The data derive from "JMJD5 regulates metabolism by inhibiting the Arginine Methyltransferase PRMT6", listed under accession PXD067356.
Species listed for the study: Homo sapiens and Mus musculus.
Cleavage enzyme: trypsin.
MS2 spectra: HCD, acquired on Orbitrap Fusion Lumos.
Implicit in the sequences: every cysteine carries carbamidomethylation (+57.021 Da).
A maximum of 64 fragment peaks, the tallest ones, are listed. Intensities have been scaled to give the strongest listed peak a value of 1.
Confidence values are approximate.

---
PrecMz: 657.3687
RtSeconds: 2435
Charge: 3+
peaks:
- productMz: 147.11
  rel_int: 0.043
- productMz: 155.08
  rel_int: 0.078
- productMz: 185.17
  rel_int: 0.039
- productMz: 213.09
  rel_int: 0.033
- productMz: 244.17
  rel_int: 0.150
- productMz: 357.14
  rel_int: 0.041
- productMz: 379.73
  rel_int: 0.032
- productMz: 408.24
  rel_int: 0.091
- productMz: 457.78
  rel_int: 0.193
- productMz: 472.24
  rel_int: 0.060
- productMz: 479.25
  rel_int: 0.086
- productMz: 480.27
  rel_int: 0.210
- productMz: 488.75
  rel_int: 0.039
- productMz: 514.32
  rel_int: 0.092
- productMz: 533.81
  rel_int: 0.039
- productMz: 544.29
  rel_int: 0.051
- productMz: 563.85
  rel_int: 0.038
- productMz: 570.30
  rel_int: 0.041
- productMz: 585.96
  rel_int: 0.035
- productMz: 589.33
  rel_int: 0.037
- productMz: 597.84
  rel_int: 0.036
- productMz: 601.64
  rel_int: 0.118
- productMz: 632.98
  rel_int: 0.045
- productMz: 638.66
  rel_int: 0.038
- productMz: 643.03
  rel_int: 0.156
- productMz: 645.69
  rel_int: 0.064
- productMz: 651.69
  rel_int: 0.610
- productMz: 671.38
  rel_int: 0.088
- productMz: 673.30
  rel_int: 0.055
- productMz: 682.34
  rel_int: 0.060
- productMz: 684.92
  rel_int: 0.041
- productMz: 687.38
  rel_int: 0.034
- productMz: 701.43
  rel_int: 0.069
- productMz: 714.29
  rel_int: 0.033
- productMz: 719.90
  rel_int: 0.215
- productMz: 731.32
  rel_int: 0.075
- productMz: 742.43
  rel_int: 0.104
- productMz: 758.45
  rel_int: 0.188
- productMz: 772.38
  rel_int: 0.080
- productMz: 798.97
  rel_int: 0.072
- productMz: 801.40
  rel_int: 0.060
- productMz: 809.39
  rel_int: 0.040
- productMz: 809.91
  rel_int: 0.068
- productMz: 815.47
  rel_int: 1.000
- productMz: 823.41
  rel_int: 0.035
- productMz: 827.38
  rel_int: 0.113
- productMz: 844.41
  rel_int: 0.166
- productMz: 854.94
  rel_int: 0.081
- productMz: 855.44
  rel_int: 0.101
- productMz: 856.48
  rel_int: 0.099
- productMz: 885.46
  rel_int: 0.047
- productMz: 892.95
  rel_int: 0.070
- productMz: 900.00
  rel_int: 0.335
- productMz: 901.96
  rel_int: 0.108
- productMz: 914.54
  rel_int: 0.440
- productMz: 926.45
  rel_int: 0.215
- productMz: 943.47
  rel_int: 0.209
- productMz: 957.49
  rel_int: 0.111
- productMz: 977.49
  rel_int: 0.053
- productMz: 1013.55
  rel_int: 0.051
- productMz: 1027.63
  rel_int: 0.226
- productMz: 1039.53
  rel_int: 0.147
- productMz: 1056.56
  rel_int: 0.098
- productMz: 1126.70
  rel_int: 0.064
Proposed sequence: (+43.01)-KSDIDEIVLVGGSTRIPK [good, 90%]
Mods: carbamylation on the N-terminus; Molecular formula: C85H148N24O29; Calculated mass: 1969.0844 Da; Precursor error: -0.1 ppm; Bonds covered: 14 of 17; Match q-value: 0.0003; Measured neutral mass: 1969.084 Da; Order not shown by the fragments: S13-I16
What each peak is:
* 147.11 = y1
* 244.17 = y2
* 357.14 = b3-NH3
* 379.73 = y7^2
* 408.24 = y8^2
* 457.78 = y9^2
* 472.24 = b8^2
* 514.32 = y10^2
* 563.85 = y11^2
* 651.69 = p-NH3^3
* 684.92 = y13^2
* 701.43 = y6
* 714.29 = b6-NH3
* 731.32 = b6
* 742.43 = y14^2
* 758.45 = y7
* 798.97 = y15^2
* 815.47 = y8
* 827.38 = b7-NH3
* 844.41 = b7
* 856.48 = y16^2
* 900.00 = y17^2
* 914.54 = y9
* 926.45 = b8-NH3
* 943.47 = b8
* 1027.63 = y10
* 1039.53 = b9-NH3
* 1056.56 = b9
* 1126.70 = y11